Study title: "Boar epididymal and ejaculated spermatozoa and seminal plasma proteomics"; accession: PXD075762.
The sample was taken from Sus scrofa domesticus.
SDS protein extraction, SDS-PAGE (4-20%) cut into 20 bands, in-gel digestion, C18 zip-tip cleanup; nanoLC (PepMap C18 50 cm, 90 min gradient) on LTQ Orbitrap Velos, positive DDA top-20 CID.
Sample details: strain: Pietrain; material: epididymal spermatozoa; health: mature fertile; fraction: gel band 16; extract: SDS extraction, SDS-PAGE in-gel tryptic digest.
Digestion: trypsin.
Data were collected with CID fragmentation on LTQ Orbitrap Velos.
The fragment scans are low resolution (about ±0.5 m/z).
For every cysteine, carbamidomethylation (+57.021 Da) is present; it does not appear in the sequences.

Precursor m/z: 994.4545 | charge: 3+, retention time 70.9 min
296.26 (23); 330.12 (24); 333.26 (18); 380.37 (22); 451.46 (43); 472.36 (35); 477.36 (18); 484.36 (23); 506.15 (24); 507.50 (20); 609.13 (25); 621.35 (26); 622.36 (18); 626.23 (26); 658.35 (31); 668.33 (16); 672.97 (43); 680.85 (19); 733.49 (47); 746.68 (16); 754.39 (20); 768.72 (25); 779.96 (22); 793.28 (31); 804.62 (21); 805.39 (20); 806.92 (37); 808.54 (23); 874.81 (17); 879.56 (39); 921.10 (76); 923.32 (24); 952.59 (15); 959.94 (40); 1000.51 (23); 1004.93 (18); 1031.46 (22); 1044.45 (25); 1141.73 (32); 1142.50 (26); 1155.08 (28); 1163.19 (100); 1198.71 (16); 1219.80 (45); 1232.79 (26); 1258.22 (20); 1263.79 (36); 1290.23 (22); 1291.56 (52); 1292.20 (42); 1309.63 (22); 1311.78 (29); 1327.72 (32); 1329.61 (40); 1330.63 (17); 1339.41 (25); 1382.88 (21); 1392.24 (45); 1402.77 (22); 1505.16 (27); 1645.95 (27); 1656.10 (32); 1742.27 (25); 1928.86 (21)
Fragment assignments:
y4: 506.15
y7 +GTE: 793.28
y9^2 +SS: 484.36
y11 +SS: 1141.73
y13 +GE: 1327.72
y23^2: 1291.56
b3 +(+42.01)-ASE: 330.12
b6 +AEK: 658.35
b7^2 +T: 380.37
b13^2: 754.39
b16^2 +FGE: 921.10
y13-H2O or a11: 1309.63
Sequence: (+42.01)-ASEAEKTFQRFAVFGESSSSGTEMNNK
How sure: fairly high, 90%
Mods: acetylation on the N-terminus; Elemental formula: C126H193N35O47S; Theoretical neutral mass: 2980.3509 Da; Explained intensity: 21%; Bonds covered: 10 of 26; Residues the ladder does not order: A1-E3, E5-K6, F8-V13, G15-E16, G21-E23, M24-K27